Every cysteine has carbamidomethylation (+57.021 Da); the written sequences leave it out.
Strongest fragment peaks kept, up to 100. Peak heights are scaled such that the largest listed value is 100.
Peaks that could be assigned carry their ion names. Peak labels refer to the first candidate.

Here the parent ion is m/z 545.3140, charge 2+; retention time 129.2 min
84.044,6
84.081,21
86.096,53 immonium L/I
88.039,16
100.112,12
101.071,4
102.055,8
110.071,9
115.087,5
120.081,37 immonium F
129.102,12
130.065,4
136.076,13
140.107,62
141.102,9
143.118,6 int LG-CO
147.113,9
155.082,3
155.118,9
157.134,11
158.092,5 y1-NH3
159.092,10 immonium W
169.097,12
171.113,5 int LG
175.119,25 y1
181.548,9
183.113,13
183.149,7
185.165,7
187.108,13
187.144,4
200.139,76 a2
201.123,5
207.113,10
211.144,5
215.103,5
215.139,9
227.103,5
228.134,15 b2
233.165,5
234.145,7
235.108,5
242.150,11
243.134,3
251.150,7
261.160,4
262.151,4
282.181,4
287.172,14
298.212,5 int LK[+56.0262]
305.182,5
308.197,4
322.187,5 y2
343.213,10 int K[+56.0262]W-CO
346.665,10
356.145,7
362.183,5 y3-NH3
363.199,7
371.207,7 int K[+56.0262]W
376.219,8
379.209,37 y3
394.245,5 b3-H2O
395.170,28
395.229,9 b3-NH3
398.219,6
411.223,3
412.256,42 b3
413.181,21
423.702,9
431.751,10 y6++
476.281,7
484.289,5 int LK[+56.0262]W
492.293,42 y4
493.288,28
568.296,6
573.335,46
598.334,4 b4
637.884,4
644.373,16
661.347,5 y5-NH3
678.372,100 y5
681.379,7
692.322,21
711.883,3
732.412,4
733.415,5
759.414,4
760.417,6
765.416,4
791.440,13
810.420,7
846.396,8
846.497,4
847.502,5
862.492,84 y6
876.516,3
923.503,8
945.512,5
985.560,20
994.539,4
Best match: NLK[+56.0262]WLGFR
Estimated confidence: 0.90
Also possible: nothing close
Modifications: propionylation on K3
Chemical formula: C53H80N14O11
Calculated mass: 1088.6131 Da
Precursor mass error: +0.3 ppm
Matched intensity: 45%
From protein: Cytoplasmic dynein 1 heavy chain 1 (DYNC1H1, Q14204)
Protein positions: 752-759
Observed mass: 1088.613 Da
Stretches of unproven order: N1-L2

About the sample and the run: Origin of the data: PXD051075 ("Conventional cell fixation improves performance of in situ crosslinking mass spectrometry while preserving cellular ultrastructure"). The study covers Escherichia coli and Homo sapiens. Conditions of this sample: strain: A549; material: cells; treatment: no fixation; dose: 1 mM labeling reagent; time: 30 min labeling; medium: Ham's F-12K with 10% FBS. Protein digestion was performed with trypsin. Data were collected with HCD fragmentation on Orbitrap Eclipse.